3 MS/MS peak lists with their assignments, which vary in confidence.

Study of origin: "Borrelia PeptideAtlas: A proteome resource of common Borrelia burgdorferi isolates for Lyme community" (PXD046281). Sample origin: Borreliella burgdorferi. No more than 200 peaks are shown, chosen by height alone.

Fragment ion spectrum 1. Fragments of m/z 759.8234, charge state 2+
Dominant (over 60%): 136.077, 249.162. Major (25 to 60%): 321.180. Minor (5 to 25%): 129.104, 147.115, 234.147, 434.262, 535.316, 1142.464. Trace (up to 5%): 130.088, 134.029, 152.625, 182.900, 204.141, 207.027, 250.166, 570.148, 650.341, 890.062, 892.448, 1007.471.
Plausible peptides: not identified

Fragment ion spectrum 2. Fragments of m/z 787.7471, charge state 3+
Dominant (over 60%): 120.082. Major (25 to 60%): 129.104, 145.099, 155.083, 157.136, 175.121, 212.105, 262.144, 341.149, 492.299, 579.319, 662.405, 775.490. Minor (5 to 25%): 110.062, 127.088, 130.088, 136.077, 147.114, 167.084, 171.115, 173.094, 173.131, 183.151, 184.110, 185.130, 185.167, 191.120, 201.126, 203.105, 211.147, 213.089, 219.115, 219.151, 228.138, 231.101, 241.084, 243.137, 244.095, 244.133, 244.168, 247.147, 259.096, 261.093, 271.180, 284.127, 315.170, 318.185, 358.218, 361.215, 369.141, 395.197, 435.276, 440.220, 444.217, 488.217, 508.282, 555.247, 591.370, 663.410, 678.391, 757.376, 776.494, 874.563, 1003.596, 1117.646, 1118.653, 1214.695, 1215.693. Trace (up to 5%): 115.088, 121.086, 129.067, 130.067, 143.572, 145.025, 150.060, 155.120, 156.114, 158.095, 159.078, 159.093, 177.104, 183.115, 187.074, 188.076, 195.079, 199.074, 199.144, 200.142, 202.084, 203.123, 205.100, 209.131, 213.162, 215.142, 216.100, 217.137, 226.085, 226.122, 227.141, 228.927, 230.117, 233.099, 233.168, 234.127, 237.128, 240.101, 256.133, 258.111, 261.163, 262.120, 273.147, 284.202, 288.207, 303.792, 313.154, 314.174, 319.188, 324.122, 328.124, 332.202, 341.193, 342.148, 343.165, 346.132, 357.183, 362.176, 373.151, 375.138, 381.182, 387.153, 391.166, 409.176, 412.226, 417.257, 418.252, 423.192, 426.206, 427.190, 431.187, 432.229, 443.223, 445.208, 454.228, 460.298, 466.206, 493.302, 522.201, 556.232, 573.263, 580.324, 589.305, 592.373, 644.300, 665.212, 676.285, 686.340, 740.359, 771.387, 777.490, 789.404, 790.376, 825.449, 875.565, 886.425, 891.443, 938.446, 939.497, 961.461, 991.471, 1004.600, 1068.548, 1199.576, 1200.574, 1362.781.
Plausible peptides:
#1 ALEESNIEIFPNEVLAVGFLR as its M+1 isotope, probability 0.90
Annotated peaks:
- immonium F, 120.082
- immonium F isotope, 121.086
- a2, 157.136
- y1-NH3, 158.095
- y1, 175.121
- b2, 185.130
- int. AVG, 228.138
- y2-NH3, 271.180
- int. VLA, 284.202
- y2, 288.207
- b3, 314.174
- int. SNI, 315.170
- int. GFL, 318.185
- int. GFL isotope, 319.188
- int. PNE, 341.149
- int. PNE isotope, 342.148
- int. NEV, 343.165
- int. EES, 346.132
- int. NIE, 357.183
- int. IFP, 358.218
- int. VGFL, 417.257
- y3-NH3, 418.252
- y3, 435.276
- int. PNEV, 440.220
- b4, 443.223
- int. ESNI, 444.217
- int. FPNE, 488.217
- y4, 492.299
- y4 isotope, 493.302
- y5, 591.370
- y5 isotope, 592.373
- b6, 644.300
- y6, 662.405
- y6 isotope, 663.410
- b7-NH3, 740.359
- b7, 757.376
- y7, 775.490
- y7 isotope, 776.494
- y7 2nd isotope, 777.490
- y8, 874.563
- y8 isotope, 875.565
- b8, 886.425
- y9, 1003.596
- y9 isotope, 1004.600
- y10, 1117.646
- y10 isotope, 1118.653
- y11, 1214.695
- y11 isotope, 1215.693

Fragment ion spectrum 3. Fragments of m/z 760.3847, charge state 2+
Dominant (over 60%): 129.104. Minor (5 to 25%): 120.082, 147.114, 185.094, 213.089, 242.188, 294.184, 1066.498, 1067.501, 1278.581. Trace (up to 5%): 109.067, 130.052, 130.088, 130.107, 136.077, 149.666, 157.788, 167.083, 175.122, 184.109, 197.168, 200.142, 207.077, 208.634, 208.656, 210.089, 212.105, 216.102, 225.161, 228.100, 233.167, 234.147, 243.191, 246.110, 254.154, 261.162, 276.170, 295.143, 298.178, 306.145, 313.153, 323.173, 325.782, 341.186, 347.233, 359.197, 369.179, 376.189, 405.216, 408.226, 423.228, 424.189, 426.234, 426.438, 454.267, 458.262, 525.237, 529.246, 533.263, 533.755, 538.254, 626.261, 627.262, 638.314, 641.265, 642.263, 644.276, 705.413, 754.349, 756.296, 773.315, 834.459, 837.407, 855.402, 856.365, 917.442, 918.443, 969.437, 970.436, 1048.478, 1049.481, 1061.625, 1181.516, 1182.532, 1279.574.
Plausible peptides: unknown